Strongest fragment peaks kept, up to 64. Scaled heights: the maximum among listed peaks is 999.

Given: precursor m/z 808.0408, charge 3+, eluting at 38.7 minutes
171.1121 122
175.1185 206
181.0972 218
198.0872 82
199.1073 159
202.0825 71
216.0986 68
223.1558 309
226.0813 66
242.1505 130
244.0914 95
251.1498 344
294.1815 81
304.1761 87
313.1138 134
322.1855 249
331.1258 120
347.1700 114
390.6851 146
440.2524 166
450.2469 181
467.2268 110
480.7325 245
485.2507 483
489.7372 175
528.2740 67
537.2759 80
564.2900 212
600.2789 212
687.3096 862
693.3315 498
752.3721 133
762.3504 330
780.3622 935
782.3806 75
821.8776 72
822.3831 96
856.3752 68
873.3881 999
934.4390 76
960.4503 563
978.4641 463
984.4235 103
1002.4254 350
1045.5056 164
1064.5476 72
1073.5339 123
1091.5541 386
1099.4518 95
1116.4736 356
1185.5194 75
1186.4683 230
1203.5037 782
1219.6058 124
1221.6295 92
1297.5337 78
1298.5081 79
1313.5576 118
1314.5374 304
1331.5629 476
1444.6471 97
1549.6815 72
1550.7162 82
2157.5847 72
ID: HIAQNESPTLQSNEWSDYFR (prob. 0.99)
Modified residues: none
Calculated mass: 2421.0986 Da
Precursor mass error: +0.8 ppm
Intensity explained: 91%
Backbone bonds with an ion: 16 of 19
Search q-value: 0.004
Species: Mus musculus
Cleavage: one end was not made by the enzyme
Fragment annotation:
171.1121,internal PT-CO
175.1185,y1
181.0972,internal PT-H2O
198.0872,internal QS-H2O
199.1073,internal PT
202.0825,internal SN
216.0986,internal QS
223.1558,a2
226.0813,internal NE-H2O
242.1505,internal LQ
244.0914,internal NE
251.1498,b2
304.1761,b3-H2O
313.1138,internal NES-H2O
322.1855,b3
331.1258,internal NES
347.1700,b6++
390.6851,b7++
440.2524,internal PTLQ
450.2469,b4
480.7325,b9-H2O++
485.2507,y3
489.7372,b9++
537.2759,b10-H2O++
564.2900,b5
600.2789,y4
687.3096,y5
693.3315,b6
752.3721,a7
762.3504,b7-H2O
780.3622,b7
821.8776,y13++
822.3831,y13++ isotope
873.3881,y6
960.4503,b9-H2O
978.4641,b9
984.4235,y7-H2O
1002.4254,y7
1073.5339,b10-H2O
1091.5541,b10
1099.4518,y8-NH3
1116.4736,y8
1186.4683,y9-NH3
1203.5037,y9
1219.6058,b11
1313.5576,y10-H2O
1314.5374,y10-NH3
1331.5629,y10
1444.6471,y11

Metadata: Species of origin: Mus musculus. Recorded for this sample: strain: B16F10; material: cells; genotype: stable expression of TurboID-MFN2; extract: streptavidin pull-down of biotinylated proteins. The digest was prepared with trypsin. MS instrument: Q Exactive | fragmentation: HCD.